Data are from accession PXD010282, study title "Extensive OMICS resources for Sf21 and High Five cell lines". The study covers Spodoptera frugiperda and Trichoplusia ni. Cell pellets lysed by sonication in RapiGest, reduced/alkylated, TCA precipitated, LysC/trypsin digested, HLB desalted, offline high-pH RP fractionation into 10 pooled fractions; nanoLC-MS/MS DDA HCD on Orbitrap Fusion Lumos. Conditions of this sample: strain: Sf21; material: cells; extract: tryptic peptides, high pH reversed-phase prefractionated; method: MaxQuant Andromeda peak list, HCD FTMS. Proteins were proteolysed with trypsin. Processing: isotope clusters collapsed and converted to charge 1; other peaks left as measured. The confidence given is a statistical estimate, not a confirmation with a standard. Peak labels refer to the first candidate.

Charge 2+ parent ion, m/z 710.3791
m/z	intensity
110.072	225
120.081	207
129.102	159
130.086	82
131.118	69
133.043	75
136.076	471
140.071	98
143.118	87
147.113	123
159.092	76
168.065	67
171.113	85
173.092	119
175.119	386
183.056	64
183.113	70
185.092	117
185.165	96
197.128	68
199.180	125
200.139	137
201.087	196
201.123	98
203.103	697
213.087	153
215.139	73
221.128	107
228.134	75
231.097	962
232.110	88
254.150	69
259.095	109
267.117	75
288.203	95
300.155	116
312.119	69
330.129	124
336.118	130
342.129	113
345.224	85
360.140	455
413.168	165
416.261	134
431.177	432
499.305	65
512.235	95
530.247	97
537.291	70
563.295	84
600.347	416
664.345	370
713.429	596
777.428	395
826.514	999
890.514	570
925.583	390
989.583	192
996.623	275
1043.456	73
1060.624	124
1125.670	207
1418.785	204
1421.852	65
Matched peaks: y1 175.119, y2 288.203, y3 345.224, y4 416.261, y5 563.295, y6 664.345, y7 777.428, y8 890.514, y9 989.583, y10 1060.624, b2 231.097, b3 360.140, b4 431.177, b5 530.247, y6-CH4SO 600.347, y7-CH4SO 713.429, y8-CH4SO 826.514, y9-CH4SO 925.583, y10-CH4SO 996.623, b2-H2O 213.087, b3-H2O 342.129, b4-H2O 413.168, b5-H2O 512.235, a2 203.103, internal AV-CO 143.118, internal AV 171.113, internal EA-CO 173.092, internal IT-H2O 197.128, internal EA 201.087, internal IT 215.139, internal EAV 300.155, internal EEA-H2O 312.119, internal EEA 330.129
First choice: TEEAVLITM[Oxidation]AGLR, 99%
Calculated mass: 1418.7439 Da | Precursor error: -0.2 ppm | Share of listed intensity explained: 71% | Bond coverage: 11 of 12 | Measured neutral mass: 1418.744 Da | Order not shown by the fragments: T1-E2